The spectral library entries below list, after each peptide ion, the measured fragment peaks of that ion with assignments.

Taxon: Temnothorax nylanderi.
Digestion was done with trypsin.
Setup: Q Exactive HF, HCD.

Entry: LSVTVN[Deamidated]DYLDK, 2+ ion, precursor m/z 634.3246
{178.054, 100}; {201.124, 35} [b2]; {210.025, 31}
{968.463, 31} [y8]; {160.043, 26}; {136.076, 25} [immonium Y]
{147.113, 24} [y1]; {159.092, 23}; {176.021, 23}
{768.347, 21} [y6]; {260.042, 20}; {173.129, 20} [a2]
{155.082, 19}; {187.043, 18}; {190.083, 16}
{228.255, 16}; {405.992, 15}; {145.061, 15}
{867.412, 14} [y7]; {282.180, 14} [b3-H2O]; {538.288, 13} [y4]
{194.030, 12}; {570.228, 12}; {262.140, 12} [y2]
{212.104, 12}; {226.120, 11}; {1154.569, 10} [y10]
{541.374, 10}; {653.307, 9} [y5]; {157.133, 9}
{261.974, 9}; {375.224, 9} [y3]; {376.020, 9}
{278.054, 8}; {183.113, 8} [b2-H2O]; {233.166, 8}
{415.161, 8}; {262.056, 8}; {175.119, 8}
{640.445, 8}; {745.991, 8}; {212.044, 8}
{1067.542, 8} [y9]; {459.244, 7}; {960.475, 7}
{424.003, 7}; {134.027, 7}; {391.090, 7}
{774.388, 6}; {144.048, 6}
Chance of being right: 98%

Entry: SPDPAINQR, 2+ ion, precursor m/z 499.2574
{698.396, 100} [y6]; {213.087, 34} [internal PD]; {349.701, 28} [y6^2]
{185.092, 28} [b2]; {157.097, 27} [a2]; {129.102, 27}
{110.072, 23}; {300.119, 20} [b3]; {813.423, 18} [y7]
{601.342, 18} [y5]; {530.305, 16} [y4]; {223.155, 11}
{417.222, 11} [y3]; {251.151, 10}; {178.054, 10}
{282.110, 9} [b3-H2O]; {262.140, 6}; {169.097, 6} [internal PA]
{240.135, 6}; {175.119, 5} [y1]; {141.103, 5} [internal PA-CO]
{681.370, 5} [y6-NH3]; {210.026, 4}; {400.196, 4} [y3-NH3]
{284.125, 4} [internal DPA]; {747.390, 4}; {228.257, 3}
{423.236, 3}; {607.359, 3}; {228.136, 3} [internal IN]
{536.318, 3}; {434.192, 3}; {455.743, 3} [y8^2]
{462.221, 3}; {303.178, 2} [y2]; {352.200, 2}
{405.224, 2}; {147.113, 2}; {160.043, 2}
{349.753, 2}; {407.215, 2} [y7^2]; {699.552, 2}
{264.099, 2}; {245.114, 2}; {186.093, 2} [b2 M+1]
{110.080, 2}; {823.405, 2}; {712.449, 2}
{508.321, 2}; {389.694, 2}; {341.190, 2} [y6-NH3^2]
{391.183, 2}; {373.170, 2}; {158.092, 2} [y1-NH3]
{860.471, 2}; {796.394, 1} [y7-NH3]; {336.129, 1}
{286.178, 1}; {494.268, 1}; {736.402, 1}
{178.134, 1}; {243.110, 1} [internal NQ]; {718.389, 1}
{290.162, 1}
Chance of being right: 99%

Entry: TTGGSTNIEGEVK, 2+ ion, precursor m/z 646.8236
{175.108, 100} [a2]; {1090.535, 99} [y11]; {178.053, 78}
{203.103, 49} [b2]; {210.025, 38}; {561.288, 37} [y5]
{157.097, 33}; {432.245, 30} [y4]; {420.055, 28}
{228.257, 28}; {889.473, 26} [y8]; {185.093, 25} [b2-H2O]
{246.180, 25} [y2]; {147.113, 23} [y1]; {1033.512, 21} [y10]
{674.376, 21} [y6]; {788.412, 20} [y7]; {159.077, 17} [internal TG]
{242.114, 16} [b3-H2O]; {160.043, 15}; {180.050, 15}
{976.490, 11} [y9]; {243.144, 9}; {241.968, 8}
{285.121, 8}; {562.300, 7}; {899.398, 7}
{212.021, 7}; {136.076, 7}; {1191.577, 7} [y12]
{615.809, 7}; {262.057, 7}; {420.120, 7}
{176.021, 6}; {890.456, 6}; {771.394, 6} [y7-NH3]
{452.030, 6}; {249.098, 6}; {530.260, 5}
{216.098, 5} [internal TN]; {157.420, 5}
Chance of being right: 99%